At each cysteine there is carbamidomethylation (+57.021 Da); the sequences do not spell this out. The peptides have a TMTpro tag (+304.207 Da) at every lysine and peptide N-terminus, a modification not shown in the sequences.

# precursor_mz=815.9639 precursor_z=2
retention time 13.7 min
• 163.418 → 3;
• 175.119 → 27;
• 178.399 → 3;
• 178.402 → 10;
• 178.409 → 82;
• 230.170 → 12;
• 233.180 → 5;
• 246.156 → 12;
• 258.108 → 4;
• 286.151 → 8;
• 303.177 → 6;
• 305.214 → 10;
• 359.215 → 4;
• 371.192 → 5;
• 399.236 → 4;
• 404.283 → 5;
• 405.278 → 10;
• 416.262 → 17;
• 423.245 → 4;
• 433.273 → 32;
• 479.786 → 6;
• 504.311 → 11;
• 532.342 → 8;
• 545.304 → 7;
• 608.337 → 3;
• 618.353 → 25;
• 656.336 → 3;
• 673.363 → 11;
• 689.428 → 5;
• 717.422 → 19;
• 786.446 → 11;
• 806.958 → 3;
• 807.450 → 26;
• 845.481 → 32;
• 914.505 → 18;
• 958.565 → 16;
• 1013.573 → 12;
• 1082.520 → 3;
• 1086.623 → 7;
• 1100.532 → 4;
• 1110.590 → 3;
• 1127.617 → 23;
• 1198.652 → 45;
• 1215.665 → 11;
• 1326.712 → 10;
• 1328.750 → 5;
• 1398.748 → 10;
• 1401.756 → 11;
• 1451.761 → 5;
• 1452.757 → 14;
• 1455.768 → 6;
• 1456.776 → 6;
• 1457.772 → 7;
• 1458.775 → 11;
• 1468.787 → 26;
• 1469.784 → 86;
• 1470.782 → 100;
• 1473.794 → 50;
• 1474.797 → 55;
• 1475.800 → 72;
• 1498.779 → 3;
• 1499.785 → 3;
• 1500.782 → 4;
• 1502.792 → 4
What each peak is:
m/z 175.119: y1
m/z 286.151: y2-NH3
m/z 303.177: y2
m/z 305.214: tag ion
m/z 371.192: int IQE
m/z 399.236: y3-NH3
m/z 405.278: a1
m/z 416.262: y3
m/z 433.273: b1
m/z 504.311: b2
m/z 545.304: y4
m/z 618.353: b3
m/z 656.336: y5-NH3
m/z 673.363: y5
m/z 689.428: a4
m/z 717.422: b4
m/z 786.446: y6
m/z 806.958: prec-H2O 2+
m/z 807.450: prec-NH3 2+
m/z 845.481: b5
m/z 914.505: y7
m/z 958.565: b6
m/z 1013.573: y8
m/z 1086.623: b7
m/z 1110.590: y9-NH3
m/z 1127.617: y9
m/z 1198.652: y10
m/z 1215.665: b8
m/z 1328.750: b9
Top candidate: QANVQIQEIQR
Match confidence: near certain
Lower-ranked matches: none close
Modified residues: only the fixed ones; Elemental formula: C63[13C]7H120N20[15N]2O22; Monoisotopic mass: 1629.9123 Da; Error: +0.6 ppm; Measured neutral mass: 1629.913 Da

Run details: The biological material was derived from Homo sapiens. The peptides come from proteins digested with trypsin. Spectra from Orbitrap Fusion Lumos, fragmentation method HCD.